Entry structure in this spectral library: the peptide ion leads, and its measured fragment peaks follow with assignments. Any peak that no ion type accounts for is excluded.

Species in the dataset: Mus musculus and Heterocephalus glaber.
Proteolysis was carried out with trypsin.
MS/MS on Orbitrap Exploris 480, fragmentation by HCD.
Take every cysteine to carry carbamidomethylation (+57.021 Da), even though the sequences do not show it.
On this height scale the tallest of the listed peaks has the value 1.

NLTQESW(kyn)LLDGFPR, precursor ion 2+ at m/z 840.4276
200.140:0.779 <a2>
228.135:0.466 <b2>
230.113:0.320 <TQ internal>
311.171:0.322 <b3-H2O>
476.261:0.927 <y4>
591.294:0.506 <y5>
704.377:0.686 <y6>
817.464:0.390 <y7>
1007.531:0.305 <y8>
1094.558:1.000 <y9>
1223.612:0.981 <y10>
1351.669:0.521 <y11>
1452.721:0.585 <y12>
P(correct): 0.90